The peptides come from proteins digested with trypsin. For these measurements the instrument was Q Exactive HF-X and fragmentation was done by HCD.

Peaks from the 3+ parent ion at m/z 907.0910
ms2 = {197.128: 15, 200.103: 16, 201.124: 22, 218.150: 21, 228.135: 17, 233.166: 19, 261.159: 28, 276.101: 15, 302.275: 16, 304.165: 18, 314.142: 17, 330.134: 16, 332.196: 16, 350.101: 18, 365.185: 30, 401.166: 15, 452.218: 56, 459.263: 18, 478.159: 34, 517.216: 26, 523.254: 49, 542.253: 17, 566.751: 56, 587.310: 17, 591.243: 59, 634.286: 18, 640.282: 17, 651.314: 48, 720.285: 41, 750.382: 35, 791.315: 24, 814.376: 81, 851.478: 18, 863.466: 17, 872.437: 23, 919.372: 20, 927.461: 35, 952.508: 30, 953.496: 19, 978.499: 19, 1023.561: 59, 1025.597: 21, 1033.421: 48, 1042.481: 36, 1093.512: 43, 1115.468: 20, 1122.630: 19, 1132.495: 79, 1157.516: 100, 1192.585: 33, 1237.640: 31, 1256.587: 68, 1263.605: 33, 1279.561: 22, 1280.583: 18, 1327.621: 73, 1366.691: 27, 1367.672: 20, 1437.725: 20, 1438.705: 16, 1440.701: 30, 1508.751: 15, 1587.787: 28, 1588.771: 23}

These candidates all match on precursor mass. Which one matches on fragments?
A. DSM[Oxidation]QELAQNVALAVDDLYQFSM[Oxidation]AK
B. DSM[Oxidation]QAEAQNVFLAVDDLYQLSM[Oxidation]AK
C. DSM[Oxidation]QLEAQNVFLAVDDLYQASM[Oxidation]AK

C, i.e. DSM[Oxidation]QLEAQNVFLAVDDLYQASM[Oxidation]AK.

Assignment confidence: confident
Peak annotations: 1157.516 y10 | 814.376 y7 | 1132.495 b10 | 1327.621 y12 | 1256.587 y11 | 591.243 b5 | 452.218 y4 | 523.254 y5 | 1033.421 b9 | 651.314 y6 | 1093.512 y10-CH4SO | 720.285 b6 | 1042.481 y9 | 750.382 y7-CH4SO | 927.461 y8 | 478.159 b4 | 1192.585 y11-CH4SO | 1440.701 y13 | 365.185 y3 | 1587.787 y14 | 261.159 internal-FL | 791.315 b7 | 201.124 y2-NH3 | 1279.561 b11 | 218.150 y2 | 919.372 b8 | 1115.468 b10-NH3 | 233.166 internal-FL-CO | 350.101 b3 | 634.286 y6-NH3 | 863.466 y8-CH4SO | 587.310 y6-CH4SO | 332.196 internal-FLA | 200.103 internal-AQ | 401.166 internal-AVDD | 276.101 internal-M[Oxidation]Q
Probably co-isolated: FGVAAEDVATTAYEIVR [z=2] - 304.165 b3 | 952.508 y8 | 1237.640 y11 | 1366.691 y12 | 1437.725 y13 | 1508.751 y14